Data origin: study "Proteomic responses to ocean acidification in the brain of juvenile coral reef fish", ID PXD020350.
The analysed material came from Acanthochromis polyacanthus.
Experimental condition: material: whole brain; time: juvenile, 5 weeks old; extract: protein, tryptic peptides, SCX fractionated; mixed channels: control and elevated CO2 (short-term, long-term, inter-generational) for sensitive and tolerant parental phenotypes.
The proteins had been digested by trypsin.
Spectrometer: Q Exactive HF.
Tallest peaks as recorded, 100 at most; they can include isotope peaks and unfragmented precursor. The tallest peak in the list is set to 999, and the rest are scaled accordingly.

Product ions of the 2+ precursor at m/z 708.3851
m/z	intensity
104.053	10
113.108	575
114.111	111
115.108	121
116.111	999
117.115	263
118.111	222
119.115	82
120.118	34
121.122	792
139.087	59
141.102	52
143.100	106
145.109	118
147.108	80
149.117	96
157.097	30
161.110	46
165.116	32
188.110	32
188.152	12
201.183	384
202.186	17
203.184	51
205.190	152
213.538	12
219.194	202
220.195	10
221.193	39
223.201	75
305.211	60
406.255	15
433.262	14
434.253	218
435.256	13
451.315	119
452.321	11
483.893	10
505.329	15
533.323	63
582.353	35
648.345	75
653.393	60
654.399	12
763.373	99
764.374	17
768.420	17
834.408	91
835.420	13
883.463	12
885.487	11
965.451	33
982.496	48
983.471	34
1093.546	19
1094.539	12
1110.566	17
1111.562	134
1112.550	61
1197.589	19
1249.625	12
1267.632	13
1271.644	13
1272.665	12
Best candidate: (itraq8)-EVDDAMK(itraq8), probability 0.99
Precursor error: -2.2 ppm
Share of listed intensity explained: 67%
Cleavages seen: 6 of 6
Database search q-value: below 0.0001
Order taken from the database: none
Explained peaks:
  104.053 imm M
  113.108 reporter ion
  114.111 reporter ion
  115.108 reporter ion
  116.111 reporter ion
  117.115 reporter ion
  118.111 reporter ion
  119.115 reporter ion
  120.118 reporter ion
  121.122 reporter ion
  305.211 whole tag
  406.255 a1
  434.253 b1
  435.256 b1 isotope
  451.315 y1
  452.321 y1 isotope
  505.329 a2
  533.323 b2
  582.353 y2
  648.345 b3
  653.393 y3
  654.399 y3 isotope
  763.373 b4
  764.374 b4 isotope
  768.420 y4
  834.408 b5
  965.451 b6